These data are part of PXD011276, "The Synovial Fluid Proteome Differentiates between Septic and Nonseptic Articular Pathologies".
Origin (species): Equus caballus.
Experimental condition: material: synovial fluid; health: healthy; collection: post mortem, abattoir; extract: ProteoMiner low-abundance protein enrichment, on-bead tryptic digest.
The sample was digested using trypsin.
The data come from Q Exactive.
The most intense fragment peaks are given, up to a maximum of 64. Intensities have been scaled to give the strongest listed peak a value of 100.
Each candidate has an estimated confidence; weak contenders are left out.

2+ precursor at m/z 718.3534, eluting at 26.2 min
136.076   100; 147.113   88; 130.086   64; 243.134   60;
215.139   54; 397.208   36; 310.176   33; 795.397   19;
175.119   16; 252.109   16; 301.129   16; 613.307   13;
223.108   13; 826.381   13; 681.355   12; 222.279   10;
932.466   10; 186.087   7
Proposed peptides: {"IEFNHNANVSYK": "very strong, 99%"}
Bond coverage: 8 of 11
Protein: Complement factor H (CFH, F7E3H8)
Neutral mass: 1434.692 Da
Fragment assignments: y1 = 147.113, y2 = 310.176, y3 = 397.208, y6 = 681.355, y7 = 795.397, y8 = 932.466, b2 = 243.134, b7 = 826.381, y1-NH3 = 130.086, a2 = 215.139, internal-NA = 186.087, internal-NH = 252.109, Y immonium = 136.076